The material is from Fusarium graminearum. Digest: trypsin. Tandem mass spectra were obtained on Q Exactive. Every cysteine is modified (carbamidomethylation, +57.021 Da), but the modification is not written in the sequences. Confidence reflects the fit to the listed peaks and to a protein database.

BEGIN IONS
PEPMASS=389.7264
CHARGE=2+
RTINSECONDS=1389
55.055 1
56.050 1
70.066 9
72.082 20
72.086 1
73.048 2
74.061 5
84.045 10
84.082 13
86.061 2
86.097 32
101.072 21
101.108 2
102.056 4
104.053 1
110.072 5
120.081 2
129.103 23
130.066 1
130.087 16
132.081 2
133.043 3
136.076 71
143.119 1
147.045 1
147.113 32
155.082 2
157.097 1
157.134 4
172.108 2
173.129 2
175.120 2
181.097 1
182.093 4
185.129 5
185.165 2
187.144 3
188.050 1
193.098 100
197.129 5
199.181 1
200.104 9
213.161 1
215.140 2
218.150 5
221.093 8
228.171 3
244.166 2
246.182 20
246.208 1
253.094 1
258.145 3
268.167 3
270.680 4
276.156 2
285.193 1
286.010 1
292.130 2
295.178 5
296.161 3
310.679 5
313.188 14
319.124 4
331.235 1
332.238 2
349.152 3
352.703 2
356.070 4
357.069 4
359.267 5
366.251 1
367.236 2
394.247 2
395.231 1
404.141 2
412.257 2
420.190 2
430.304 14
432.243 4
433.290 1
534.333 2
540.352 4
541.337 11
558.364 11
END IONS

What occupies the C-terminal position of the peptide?
Lysine, symbol K.

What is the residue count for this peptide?
The peptide has 7 residues.

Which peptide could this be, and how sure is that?
GYQAIVK
Match probability: 0.99

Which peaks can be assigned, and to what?
72.08 (immonium V), 84.05 (immonium Q-NH3), 84.08 (immonium K-NH3), 86.10 (immonium L/I), 101.07 (immonium Q), 101.11 (immonium K), 129.10 (y1-H2O), 130.09 (y1-NH3), 136.08 (immonium Y), 147.11 (y1), 157.13 (internal-AI-CO), 172.11 (internal-QA-CO), 185.13 (internal-AI), 185.17 (internal-IV-CO), 193.10 (a2), 200.10 (internal-QA), 213.16 (internal-IV), 221.09 (b2), 228.17 (y2-H2O), 246.18 (y2), 292.13 (internal-YQ), 313.19 (internal-QAI), 349.15 (b3), 352.70 (y6-NH3(2+)), 359.27 (y3), 412.26 (internal-QAIV), 420.19 (b4), 430.30 (y4), 541.34 (y5-NH3), 558.36 (y5)

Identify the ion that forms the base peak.
Ion a2 is the peak at m/z 193.098: the first 2 residues (GY), charge 1+, minus CO.

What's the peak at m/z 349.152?
The ion b3 gives the peak at m/z 349.152; it corresponds to the first 3 residues (GYQ), charge 1+.